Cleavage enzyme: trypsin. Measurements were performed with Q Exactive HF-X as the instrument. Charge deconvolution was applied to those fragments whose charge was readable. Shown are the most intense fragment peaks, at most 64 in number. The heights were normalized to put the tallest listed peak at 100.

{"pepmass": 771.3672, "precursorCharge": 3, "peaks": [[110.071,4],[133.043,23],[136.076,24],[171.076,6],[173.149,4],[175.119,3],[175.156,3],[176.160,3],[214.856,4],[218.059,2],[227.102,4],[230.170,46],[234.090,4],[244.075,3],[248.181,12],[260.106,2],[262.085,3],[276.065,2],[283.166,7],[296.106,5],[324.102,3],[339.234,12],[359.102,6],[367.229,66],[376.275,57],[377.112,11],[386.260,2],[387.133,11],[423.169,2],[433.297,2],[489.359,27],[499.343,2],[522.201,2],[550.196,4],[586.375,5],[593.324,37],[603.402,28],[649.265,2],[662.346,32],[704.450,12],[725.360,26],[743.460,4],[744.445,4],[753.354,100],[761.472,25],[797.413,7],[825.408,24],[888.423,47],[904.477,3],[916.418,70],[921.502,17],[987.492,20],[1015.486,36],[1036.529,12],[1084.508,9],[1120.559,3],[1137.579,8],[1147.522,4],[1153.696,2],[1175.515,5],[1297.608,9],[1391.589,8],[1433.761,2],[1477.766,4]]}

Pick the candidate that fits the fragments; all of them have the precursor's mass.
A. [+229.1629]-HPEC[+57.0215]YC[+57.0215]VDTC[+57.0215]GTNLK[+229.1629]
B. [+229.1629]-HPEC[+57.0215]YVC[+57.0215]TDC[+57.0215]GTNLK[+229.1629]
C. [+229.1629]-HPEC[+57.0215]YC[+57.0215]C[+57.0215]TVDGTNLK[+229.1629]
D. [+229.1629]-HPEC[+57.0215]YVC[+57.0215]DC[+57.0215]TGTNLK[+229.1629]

Option: B; peptide: [+229.1629]-HPEC[+57.0215]YVC[+57.0215]TDC[+57.0215]GTNLK[+229.1629]. Ion matches (b and y): 13 for A, 16 for B, 9 for C and 13 for D.

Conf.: almost certain, 99%
Marked peaks:
376.275: y1+
489.359: y2+
603.402: y3+
704.450: y4+
761.472: y5+
921.502: y6+
1036.529: y7+
1137.579: y8+
1297.608: y9+
367.229: b1+
593.324: b3+
753.354: b4+
916.418: b5+
1015.486: b6+
1175.515: b7+
1391.589: b9+
586.375: y3-NH3+
743.460: y5-H2O+
744.445: y5-NH3+
904.477: y6-NH3+
1120.559: y8-NH3+
339.234: a1+
725.360: a4+
888.423: a5+
987.492: a6+
1147.522: a7+
218.059: internal C[+57.0215]G
227.102: internal PE
234.090: internal C[+57.0215]T-CO
244.075: internal C[+57.0215]T-H2O
260.106: internal VC[+57.0215]
262.085: internal C[+57.0215]T
276.065: internal DC[+57.0215]
296.106: internal C[+57.0215]Y-CO
324.102: internal C[+57.0215]Y
359.102: internal C[+57.0215]TD-H2O
377.112: internal C[+57.0215]TD
387.133: internal PEC[+57.0215]
423.169: internal C[+57.0215]YV
550.196: internal PEC[+57.0215]Y
649.265: internal PEC[+57.0215]YV
110.071: H immonium
133.043: C(cam) immonium
136.076: Y immonium
230.170: intact tag